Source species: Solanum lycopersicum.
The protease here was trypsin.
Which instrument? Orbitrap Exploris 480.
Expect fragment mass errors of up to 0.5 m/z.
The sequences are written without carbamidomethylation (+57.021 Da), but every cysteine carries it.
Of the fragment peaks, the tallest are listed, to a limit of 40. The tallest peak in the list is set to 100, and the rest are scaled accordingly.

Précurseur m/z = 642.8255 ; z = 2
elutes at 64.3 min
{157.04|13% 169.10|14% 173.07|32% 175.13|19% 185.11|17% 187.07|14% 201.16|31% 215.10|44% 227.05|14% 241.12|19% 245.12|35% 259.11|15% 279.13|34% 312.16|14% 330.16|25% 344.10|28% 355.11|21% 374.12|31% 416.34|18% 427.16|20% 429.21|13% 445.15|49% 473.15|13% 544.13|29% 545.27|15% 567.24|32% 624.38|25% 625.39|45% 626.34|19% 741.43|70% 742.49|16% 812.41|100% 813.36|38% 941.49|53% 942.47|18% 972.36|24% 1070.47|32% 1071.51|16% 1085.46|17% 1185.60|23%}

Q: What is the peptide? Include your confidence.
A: VDEEAVPEQLR
P(correct): 99%
Not ruled out: none

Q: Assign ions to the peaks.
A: y1-H2O 157.04 | y1 175.13 | a2 187.07 | b2 215.10 | b3 344.10 | y3 416.34 | a4 445.15 | b4 473.15 | b5 544.13 | y4 545.27 | y5-H2O 624.38 | y6 741.43 | y6 13C 742.49 | y7 812.41 | y7 13C 813.36 | y8 941.49 | y8 13C 942.47 | y9 1070.47 | y9 13C 1071.51 | y10 1185.60

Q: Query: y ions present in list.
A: y1, y3, y4, y6, y7, y8, y9 and y10.

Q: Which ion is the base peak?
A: The peak at m/z 812.41 is y7: the last 7 residues (AVPEQLR), charge 1+.

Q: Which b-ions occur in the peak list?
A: b2, b3, b4 and b5.

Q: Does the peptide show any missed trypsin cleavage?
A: It has none.